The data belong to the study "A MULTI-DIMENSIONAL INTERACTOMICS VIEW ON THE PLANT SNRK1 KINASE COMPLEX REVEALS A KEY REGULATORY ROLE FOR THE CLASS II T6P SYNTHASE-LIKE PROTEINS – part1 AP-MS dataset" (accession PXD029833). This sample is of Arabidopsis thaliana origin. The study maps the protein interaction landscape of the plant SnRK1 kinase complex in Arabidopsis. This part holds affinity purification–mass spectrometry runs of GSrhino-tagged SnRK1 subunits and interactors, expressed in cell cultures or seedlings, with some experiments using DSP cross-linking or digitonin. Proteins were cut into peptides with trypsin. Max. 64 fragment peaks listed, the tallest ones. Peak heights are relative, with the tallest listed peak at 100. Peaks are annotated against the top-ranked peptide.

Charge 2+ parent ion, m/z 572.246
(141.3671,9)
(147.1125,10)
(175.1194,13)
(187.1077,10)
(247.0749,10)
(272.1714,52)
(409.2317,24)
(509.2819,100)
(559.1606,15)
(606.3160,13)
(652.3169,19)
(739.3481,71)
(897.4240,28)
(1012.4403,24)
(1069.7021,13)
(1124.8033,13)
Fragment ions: y1 = 175.1194, b2 = 247.0749, y2 = 272.1714, y3 = 409.2317, y5 = 652.3169, y6 = 739.3481, y8 = 897.4240, y9 = 1012.4403
Hits:
- MDGTSNEHPR, probability 99%
Chemical formula: C44H70N16O18S
Calculated monoisotopic mass: 1142.4775 Da
Share of listed intensity explained: 57%
Cleavages seen: 7 of 9
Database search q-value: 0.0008
Taxon: Arabidopsis thaliana
Order taken from the database: G3-T4, N6-E7